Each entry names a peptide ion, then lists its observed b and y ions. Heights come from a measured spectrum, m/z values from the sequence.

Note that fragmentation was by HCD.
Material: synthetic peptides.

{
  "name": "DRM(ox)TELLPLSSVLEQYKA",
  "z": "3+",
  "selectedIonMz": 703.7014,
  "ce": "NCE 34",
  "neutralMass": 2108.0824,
  "mz_values": [1234.67, 1137.61, 1085.57, 1024.53, 946.48, 937.50, 919.48, 875.43, 850.47, 762.35, 751.40, 736.39, 649.26, 638.31, 630.32, 617.84, 586.80, 543.29, 520.22, 509.27, 486.74, 438.22, 381.68, 381.21, 325.13, 218.15],
  "intensity_values": [15, 7, 3, 26, 2, 15, 2, 100, 11, 62, 28, 2, 24, 16, 1, 24, 2, 6, 2, 10, 26, 11, 11, 11, 5, 20],
  "label": ["y11+", "y10+", "b9+", "y9+", "b16++", "y8+", "y16++", "b7+", "y7+", "b6+", "y6+", "b13++", "b5+", "y5+", "b11++", "y11++", "b10++", "b9++", "b4+", "y4+", "b8++", "b7++", "b6++", "y3+", "b5++", "y2+"]
}

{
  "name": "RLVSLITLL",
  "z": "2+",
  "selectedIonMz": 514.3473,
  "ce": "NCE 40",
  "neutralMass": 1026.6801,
  "mz_values": [896.59, 783.51, 682.46, 569.38, 456.29, 392.26, 369.26, 245.19, 132.10],
  "intensity_values": [8, 59, 48, 100, 17, 13, 6, 19, 16],
  "label": ["b8+", "b7+", "b6+", "b5+", "b4+", "b7++", "b3+", "y2+", "y1+"]
}

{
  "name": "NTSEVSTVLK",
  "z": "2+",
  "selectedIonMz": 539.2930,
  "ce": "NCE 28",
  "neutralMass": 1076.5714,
  "mz_values": [963.54, 862.49, 775.46, 646.41, 547.34, 482.27, 460.31, 432.17, 431.75, 359.27, 303.13, 260.20, 216.10, 147.11],
  "intensity_values": [6, 100, 32, 30, 27, 3, 4, 2, 1, 4, 1, 10, 40, 8],
  "label": ["y9+", "y8+", "y7+", "y6+", "y5+", "y9++", "y4+", "b4+", "y8++", "y3+", "b3+", "y2+", "b2+", "y1+"]
}

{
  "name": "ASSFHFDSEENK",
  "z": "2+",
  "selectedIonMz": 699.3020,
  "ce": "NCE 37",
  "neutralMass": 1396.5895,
  "mz_values": [1251.49, 1239.53, 1152.50, 1137.45, 1008.41, 1005.43, 879.36, 868.37, 792.33, 721.30, 677.30, 663.78, 620.27, 606.27, 576.75, 530.24, 519.24, 503.22, 440.19, 393.18, 390.20, 261.16, 246.11, 159.08, 147.11],
  "intensity_values": [3, 2, 3, 11, 16, 25, 12, 48, 30, 44, 26, 4, 3, 39, 5, 68, 12, 40, 1, 2, 19, 100, 12, 19, 61],
  "label": ["b11+", "y10+", "y9+", "b10+", "b9+", "y8+", "b8+", "y7+", "b7+", "y6+", "b6+", "y11++", "y10++", "y5+", "y9++", "b5+", "y4+", "y8++", "b8++", "b4+", "y3+", "y2+", "b3+", "b2+", "y1+"]
}

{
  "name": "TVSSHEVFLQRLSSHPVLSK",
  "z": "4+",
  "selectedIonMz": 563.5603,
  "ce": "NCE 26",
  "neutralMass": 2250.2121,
  "mz_values": [870.49, 854.94, 805.97, 786.41, 756.44, 717.40, 702.38, 684.37, 682.90, 673.37, 655.36, 635.67, 626.36, 580.66, 570.30, 543.35, 537.65, 446.30, 347.23, 272.18, 234.14, 201.12, 147.11],
  "intensity_values": [5, 6, 4, 2, 5, 5, 4, 100, 2, 2, 6, 2, 19, 2, 4, 11, 1, 1, 4, 19, 2, 19, 2],
  "label": ["y15++", "b15++", "y14++", "b14++", "y13++", "y19+++", "b19+++", "y18+++", "y12++", "b18+++", "y17+++", "b17+++", "y11++", "y15+++", "b15+++", "y5+", "y14+++", "y4+", "y3+", "y5++", "y2+", "b2+", "y1+"]
}

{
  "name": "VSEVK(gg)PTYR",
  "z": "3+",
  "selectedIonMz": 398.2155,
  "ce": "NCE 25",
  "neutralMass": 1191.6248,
  "mz_values": [877.49, 778.42, 657.36, 547.29, 536.28, 509.76, 439.25, 415.22, 389.71, 338.18, 329.18, 316.15, 268.64, 187.11, 175.12],
  "intensity_values": [4, 9, 3, 9, 100, 2, 16, 5, 17, 6, 4, 11, 14, 10, 4],
  "label": ["y6+", "y5+", "b5+", "y8++", "y4+", "b8++", "y6++", "b4+", "y5++", "y2+", "b5++", "b3+", "y4++", "b2+", "y1+"]
}

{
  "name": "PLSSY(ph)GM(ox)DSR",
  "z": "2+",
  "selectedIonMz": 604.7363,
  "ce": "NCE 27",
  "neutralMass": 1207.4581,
  "mz_values": [1111.41, 998.33, 947.32, 911.30, 824.26, 628.24, 581.23, 556.21, 524.21, 499.67, 456.15, 298.18, 262.15, 211.14, 175.12],
  "intensity_values": [15, 100, 18, 24, 8, 4, 12, 12, 4, 16, 4, 24, 71, 68, 9],
  "label": ["y9+", "y8+", "b8+", "y7+", "y6+", "b5+", "y5+", "y9++", "y4+", "y8++", "y7++", "b3+", "y2+", "b2+", "y1+"]
}

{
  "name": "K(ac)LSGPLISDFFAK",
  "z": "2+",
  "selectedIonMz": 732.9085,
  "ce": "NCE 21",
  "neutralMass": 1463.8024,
  "mz_values": [1318.70, 1294.70, 1181.62, 1094.59, 1037.57, 953.53, 827.43, 751.47, 714.35, 638.39, 591.31, 512.29, 428.25, 371.23, 284.20, 218.15, 147.11],
  "intensity_values": [3, 9, 100, 26, 34, 3, 9, 15, 28, 4, 2, 2, 10, 24, 42, 3, 4],
  "label": ["b12+", "y12+", "y11+", "y10+", "y9+", "b9+", "y7+", "b7+", "y6+", "b6+", "y11++", "y4+", "b4+", "b3+", "b2+", "y2+", "y1+"]
}

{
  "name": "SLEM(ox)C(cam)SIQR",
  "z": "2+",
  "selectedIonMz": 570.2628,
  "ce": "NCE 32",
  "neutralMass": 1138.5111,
  "mz_values": [939.40, 810.36, 663.32, 637.23, 526.75, 503.29, 477.20, 470.20, 416.26, 405.68, 332.17, 330.17, 303.18, 201.12, 175.12],
  "intensity_values": [76, 59, 100, 2, 5, 51, 6, 8, 22, 13, 8, 20, 40, 69, 31],
  "label": ["y7+", "y6+", "y5+", "b5+", "y8++", "y4+", "b4+", "y7++", "y3+", "y6++", "y5++", "b3+", "y2+", "b2+", "y1+"]
}

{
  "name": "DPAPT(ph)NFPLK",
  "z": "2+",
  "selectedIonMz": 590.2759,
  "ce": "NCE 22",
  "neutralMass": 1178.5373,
  "mz_values": [1033.44, 967.46, 896.43, 823.30, 676.23, 618.36, 532.76, 504.32, 484.24, 448.72, 381.18, 357.25, 284.12, 260.20, 213.09, 147.11],
  "intensity_values": [6, 18, 100, 9, 2, 6, 22, 4, 45, 25, 3, 19, 68, 2, 31, 7],
  "label": ["b9+", "y8+", "y7+", "b7+", "b6+", "y5+", "y9++", "y4+", "y8++", "y7++", "b4+", "y3+", "b3+", "y2+", "b2+", "y1+"]
}

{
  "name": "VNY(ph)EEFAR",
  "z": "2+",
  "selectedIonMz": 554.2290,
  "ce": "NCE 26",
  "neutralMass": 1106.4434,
  "mz_values": [1008.38, 894.34, 862.30, 715.23, 651.31, 586.19, 522.27, 504.69, 457.15, 393.22, 246.16, 214.12, 175.12],
  "intensity_values": [60, 100, 1, 4, 38, 5, 25, 84, 20, 24, 16, 36, 12],
  "label": ["y7+", "y6+", "b6+", "b5+", "y5+", "b4+", "y4+", "y7++", "b3+", "y3+", "y2+", "b2+", "y1+"]
}